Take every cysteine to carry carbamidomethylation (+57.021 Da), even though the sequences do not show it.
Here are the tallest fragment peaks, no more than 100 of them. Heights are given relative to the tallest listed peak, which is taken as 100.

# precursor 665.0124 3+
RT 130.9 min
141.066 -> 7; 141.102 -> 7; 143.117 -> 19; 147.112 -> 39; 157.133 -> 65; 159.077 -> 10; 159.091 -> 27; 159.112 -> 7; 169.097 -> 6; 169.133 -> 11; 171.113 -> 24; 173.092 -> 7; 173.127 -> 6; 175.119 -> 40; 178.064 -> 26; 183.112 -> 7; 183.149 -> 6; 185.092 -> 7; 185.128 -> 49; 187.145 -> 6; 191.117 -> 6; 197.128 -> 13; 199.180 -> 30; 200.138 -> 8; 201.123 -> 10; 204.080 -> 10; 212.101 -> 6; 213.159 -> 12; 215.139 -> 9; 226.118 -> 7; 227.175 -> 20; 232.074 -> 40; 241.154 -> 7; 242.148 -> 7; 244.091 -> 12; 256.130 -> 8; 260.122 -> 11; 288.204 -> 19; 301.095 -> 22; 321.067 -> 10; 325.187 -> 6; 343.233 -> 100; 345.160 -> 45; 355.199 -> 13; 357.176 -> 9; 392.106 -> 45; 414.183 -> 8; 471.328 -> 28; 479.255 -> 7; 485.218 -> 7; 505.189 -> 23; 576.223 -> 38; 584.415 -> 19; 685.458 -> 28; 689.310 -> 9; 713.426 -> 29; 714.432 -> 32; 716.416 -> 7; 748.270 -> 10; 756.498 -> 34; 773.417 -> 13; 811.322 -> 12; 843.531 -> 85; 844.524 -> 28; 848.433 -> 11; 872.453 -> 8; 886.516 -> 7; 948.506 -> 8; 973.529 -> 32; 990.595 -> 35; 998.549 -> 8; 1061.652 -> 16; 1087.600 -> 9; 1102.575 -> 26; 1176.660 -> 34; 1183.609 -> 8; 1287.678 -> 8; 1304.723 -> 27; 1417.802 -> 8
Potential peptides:
  LACCALQDAFSATLKPVK, secure, 99%
Mods: only the fixed ones
Precursor mass error: -0.9 ppm
Explained intensity: 58%
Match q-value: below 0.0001
Neutral mass: 1992.015 Da
Order not shown by the fragments: L1-A2, D8-A9, P16-V17
Ion assignments: 141.066 (internal SA-H2O) | 147.112 (y(1)) | 157.133 (a(2)) | 159.077 (internal SA) | 169.133 (internal PV-CO) | 173.092 (internal AT) | 185.128 (b(2)) | 187.145 (internal TL-CO) | 197.128 (internal PV) | 204.080 (internal AC-CO) | 215.139 (internal TL) | 232.074 (internal AC) | 242.148 (internal LQ) | 244.091 (internal QD) | 260.122 (internal SAT) | 321.067 (internal CC) | 343.233 (y(3)) | 345.160 (b(3)) | 357.176 (internal LQD) | 392.106 (internal ACC) | 471.328 (y(4)) | 505.189 (b(4)) | 576.223 (b(5)) | 584.415 (y(5)) | 685.458 (y(6)) | 689.310 (b(6)) | 756.498 (y(7)) | 843.531 (y(8)) | 990.595 (y(9)) | 1176.660 (y(11)) | 1287.678 (y(12)-NH3) | 1304.723 (y(12)) | 1417.802 (y(13))

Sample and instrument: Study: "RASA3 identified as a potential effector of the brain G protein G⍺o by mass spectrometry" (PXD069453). The biological material was derived from Mus musculus. Proteins were cut into peptides with trypsin. What were the spectra measured on? Q Exactive Plus.